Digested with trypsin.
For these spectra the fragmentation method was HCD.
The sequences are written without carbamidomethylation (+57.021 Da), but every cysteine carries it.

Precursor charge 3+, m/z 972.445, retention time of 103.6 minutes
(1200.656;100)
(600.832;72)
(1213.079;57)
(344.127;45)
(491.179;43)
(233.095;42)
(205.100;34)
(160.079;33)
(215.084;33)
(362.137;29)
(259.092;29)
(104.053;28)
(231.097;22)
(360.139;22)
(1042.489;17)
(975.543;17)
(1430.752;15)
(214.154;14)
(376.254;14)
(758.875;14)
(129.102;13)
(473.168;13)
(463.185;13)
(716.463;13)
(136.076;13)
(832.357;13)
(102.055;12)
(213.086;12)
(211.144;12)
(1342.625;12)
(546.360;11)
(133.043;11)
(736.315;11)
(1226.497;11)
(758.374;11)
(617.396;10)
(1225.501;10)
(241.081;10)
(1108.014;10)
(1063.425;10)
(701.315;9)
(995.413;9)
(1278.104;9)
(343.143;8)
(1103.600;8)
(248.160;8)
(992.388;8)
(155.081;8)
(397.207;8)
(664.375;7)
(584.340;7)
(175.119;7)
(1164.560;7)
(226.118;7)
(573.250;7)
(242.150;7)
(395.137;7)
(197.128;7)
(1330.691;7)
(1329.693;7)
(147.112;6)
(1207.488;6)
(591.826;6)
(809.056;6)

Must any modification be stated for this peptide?
No.

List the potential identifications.
MTEEPLMCAYCVTEPGAGSDVAGIKTK [0.99]

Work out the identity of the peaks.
{"102.055": "immonium E", "104.053": "immonium M", "129.102": "y1-H2O", "133.043": "immonium C(cam)", "136.076": "immonium Y", "147.112": "y1", "155.081": "int(PG)", "205.100": "a2", "211.144": "int(PL)", "213.086": "int(TE-H2O)", "215.084": "b2-H2O", "226.118": "int(PGA)", "231.097": "int(TE)", "233.095": "b2", "241.081": "int(EE-H2O)", "242.150": "int(AGI)", "248.160": "y2", "259.092": "int(EE)", "344.127": "b3-H2O", "360.139": "int(TEE)", "362.137": "b3", "376.254": "y3", "395.137": "int(CAY)", "463.185": "a4", "473.168": "b4-H2O", "491.179": "b4", "546.360": "y5", "573.250": "int(PLMCA)", "591.826": "y13-H2O²⁺", "600.832": "y13²⁺", "617.396": "y6", "701.315": "b6", "716.463": "y7", "736.315": "int(PLMCAY)", "832.357": "b7", "975.543": "y10", "992.388": "b8", "1042.489": "y20²⁺", "1063.425": "b9", "1103.600": "y12", "1108.014": "y21²⁺", "1164.560": "y22²⁺", "1200.656": "y13", "1213.079": "y23²⁺", "1226.497": "b10", "1329.693": "y14", "1330.691": "y14 isotope", "1430.752": "y15"}

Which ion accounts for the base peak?
You are looking at y13 at m/z 1200.656, which corresponds to the last 13 residues (PGAGSDVAGIKTK), charge 1+.

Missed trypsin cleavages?
1, located after K25.

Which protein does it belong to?
Medium-chain specific acyl-CoA dehydrogenase, mitochondrial (ACADM, P11310), residues 149 to 175.

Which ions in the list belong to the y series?
y1, y2, y3, y5, y6, y7, y10, y12, y13, y14, y15, y20, y21, y22 and y23.